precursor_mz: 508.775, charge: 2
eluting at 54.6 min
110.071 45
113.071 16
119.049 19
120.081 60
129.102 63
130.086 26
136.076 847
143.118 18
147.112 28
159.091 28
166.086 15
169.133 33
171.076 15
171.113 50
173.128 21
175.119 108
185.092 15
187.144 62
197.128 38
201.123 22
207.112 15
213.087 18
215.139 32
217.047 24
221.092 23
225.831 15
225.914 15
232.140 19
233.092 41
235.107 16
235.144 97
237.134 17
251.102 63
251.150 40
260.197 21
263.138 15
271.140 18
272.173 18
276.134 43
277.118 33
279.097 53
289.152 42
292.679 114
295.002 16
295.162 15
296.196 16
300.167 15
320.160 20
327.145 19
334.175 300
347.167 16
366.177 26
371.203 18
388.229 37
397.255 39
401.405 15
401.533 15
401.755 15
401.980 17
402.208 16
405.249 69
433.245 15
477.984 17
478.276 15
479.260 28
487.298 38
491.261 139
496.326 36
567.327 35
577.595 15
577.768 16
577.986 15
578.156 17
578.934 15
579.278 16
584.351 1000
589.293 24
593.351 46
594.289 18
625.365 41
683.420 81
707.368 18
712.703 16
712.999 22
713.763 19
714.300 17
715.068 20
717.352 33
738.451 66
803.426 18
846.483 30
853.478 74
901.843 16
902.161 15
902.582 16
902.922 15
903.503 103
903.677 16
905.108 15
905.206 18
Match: YDIEVHLK
Probability: 99%
Monoisotopic mass: 1015.5338 Da
Bonds covered: 7 of 7
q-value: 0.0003
Protein match: 3-isopropylmalate dehydratase (A0A0F7SJE7)
Position in protein: 286-293
Species: Phaffia rhodozyma
Order not shown by the fragments: none
Fragment ions: 110.071 (Imm-H), 129.102 (y1-H2O), 130.086 (y1-NH3), 136.076 (Imm-Y), 147.112 (y1), 251.102 (a2), 260.197 (y2), 279.097 (b2), 366.177 (int(EVH)), 397.255 (y3), 479.260 (int(IEVH)), 496.326 (y4), 625.365 (y5), 738.451 (y6), 853.478 (y7)
Probable co-eluting peptide: LGYVPVVNR, 2+, precursor 508.80. Ions: 171.113 (b2), 175.119 (y1), 334.175 (b3), 388.229 (y3), 433.245 (b4), 487.298 (y4), 584.351 (y5), 683.420 (y6), 846.483 (y7), 903.503 (y8)

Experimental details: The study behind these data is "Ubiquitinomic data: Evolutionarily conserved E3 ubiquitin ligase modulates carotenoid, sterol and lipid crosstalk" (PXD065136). This one is from Phaffia rhodozyma. Sample details: strain: CBS 6938; material: cells; time: 12 h culture; extract: K-ε-GG ubiquitin remnant peptide enrichment. Protein digestion was performed with trypsin. Recorded with HCD fragmentation (instrument: Q Exactive HF-X).